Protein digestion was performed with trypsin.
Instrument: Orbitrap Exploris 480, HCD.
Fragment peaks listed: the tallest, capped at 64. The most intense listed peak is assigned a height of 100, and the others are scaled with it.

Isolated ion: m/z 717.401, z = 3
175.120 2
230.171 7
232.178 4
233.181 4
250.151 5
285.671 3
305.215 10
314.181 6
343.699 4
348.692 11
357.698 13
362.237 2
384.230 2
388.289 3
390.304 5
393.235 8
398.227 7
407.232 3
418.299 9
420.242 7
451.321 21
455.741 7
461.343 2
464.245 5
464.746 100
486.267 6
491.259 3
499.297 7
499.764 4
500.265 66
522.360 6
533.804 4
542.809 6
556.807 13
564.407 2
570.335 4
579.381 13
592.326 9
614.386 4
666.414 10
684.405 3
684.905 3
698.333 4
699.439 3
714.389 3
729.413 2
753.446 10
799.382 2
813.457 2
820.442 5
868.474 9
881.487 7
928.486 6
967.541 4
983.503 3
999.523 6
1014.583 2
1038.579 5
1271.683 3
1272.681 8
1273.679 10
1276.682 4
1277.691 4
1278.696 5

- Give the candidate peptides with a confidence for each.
  #1 (tmtpro)-GHAGSVDAIAVDSSGAK(tmtpro) (confident, 99%)

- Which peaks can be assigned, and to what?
  464.75 b7 2+; 500.27 b8 2+; 451.32 y1; 357.70 b5 2+; 556.81 b9 2+; 579.38 y3; 348.69 b5-H2O 2+; 305.22 intact tag; 753.45 y5; 666.41 y4; 868.47 y6; 592.33 b10 2+; 499.30 b2; 455.74 b7-H2O 2+; 398.23 b6-H2O 2+; 928.49 b7; 522.36 y2; 314.18 b4 2+; 999.52 b8; 250.15 b2 2+; 1038.58 y8; 967.54 y7; 570.34 b3; 407.23 b6 2+; 491.26 b8-H2O 2+; 285.67 b3 2+; 714.39 b5; 362.24 b1; 813.46 b6
Looks chimeric with: (tmtpro)-DYDTALK(tmtpro), charge 2, m/z 717.42; its peaks: 564.41 y2; 698.33 b3; 799.38 b4; 983.50 b6; 1014.58 y6